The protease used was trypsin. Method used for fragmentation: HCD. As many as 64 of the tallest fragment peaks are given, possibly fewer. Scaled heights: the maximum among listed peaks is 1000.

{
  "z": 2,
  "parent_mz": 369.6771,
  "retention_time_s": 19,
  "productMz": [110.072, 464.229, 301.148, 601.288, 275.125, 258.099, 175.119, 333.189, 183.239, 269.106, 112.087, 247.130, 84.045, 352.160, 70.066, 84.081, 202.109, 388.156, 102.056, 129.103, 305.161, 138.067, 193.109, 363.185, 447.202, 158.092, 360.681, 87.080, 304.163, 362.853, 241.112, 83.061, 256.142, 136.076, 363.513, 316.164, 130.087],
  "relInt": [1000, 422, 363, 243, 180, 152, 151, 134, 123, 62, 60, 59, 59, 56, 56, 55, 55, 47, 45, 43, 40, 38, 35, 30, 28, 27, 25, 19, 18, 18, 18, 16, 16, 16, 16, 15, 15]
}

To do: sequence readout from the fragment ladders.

Precursor record: m/z 369.6771 | charge 2+ | neutral mass 737.340 Da.

y series, read from the C-terminus, beginning at water plus a proton (19.018):
y1 175.119: +156.101 = R
y3 333.189: +158.070 = maybe A + S, or G + T; order not shown
y4 464.229: +131.040 = M
y5 601.288: +137.059 = H
How far from the last y ion to MH+? 137.06 = H

What the steps support is HHM[158.070 Da]R; they leave the rest open.

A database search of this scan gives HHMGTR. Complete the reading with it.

158.070 = GT (calculated 158.069)
Calculated mass 737.339 Da; observed 737.340 Da.

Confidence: 0.95
Explained peaks:
imm. H	110.072
y_4	464.229
y_5^2	301.148
y_5	601.288
b_2	275.125
y_1	175.119
y_3	333.189
internal HM	269.106
imm. R-NH3	112.087
a_2	247.130
b_3-H2O	388.156
y_4-NH3	447.202
y_1-NH3	158.092
internal HM-CO	241.112
y_3-NH3	316.164